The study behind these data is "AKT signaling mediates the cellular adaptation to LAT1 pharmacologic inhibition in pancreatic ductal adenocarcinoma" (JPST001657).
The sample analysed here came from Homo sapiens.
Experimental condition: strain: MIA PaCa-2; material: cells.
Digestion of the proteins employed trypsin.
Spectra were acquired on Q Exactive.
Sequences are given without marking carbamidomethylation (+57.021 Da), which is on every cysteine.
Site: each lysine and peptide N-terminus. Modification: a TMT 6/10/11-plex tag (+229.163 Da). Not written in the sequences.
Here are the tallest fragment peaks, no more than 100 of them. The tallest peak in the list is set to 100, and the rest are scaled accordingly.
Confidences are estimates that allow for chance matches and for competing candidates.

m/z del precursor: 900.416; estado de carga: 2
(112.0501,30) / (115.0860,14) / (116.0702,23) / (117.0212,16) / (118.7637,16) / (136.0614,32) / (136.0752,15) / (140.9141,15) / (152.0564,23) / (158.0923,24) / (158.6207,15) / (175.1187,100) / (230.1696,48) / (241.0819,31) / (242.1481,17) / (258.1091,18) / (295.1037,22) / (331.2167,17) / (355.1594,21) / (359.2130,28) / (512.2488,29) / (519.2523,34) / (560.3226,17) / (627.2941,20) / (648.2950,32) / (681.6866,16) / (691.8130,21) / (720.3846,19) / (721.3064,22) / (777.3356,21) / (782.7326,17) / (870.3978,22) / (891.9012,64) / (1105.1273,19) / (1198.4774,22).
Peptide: ESRYEEEEEQSR
ID confidence: almost certain
Modifications: only the fixed ones
Bond coverage: 6 of 11
Organism: Homo sapiens
Neutral mass: 1798.817 Da
Order not fixed by the main ion series: S2-R3, Y4-E6, E9-S11
Peak annotations: y1 = 175.1187, y4 = 519.2523, y5 = 648.2950, y6 = 777.3356, y9 = 1198.4774, y11²⁺ = 721.3064, b1 = 359.2130, b6²⁺ = 512.2488, y1-NH3 = 158.0923, a1 = 331.2167, parent-NH3²⁺ = 891.9012, int. EQ = 258.1091, Y immonium = 136.0752, intact tag = 230.1696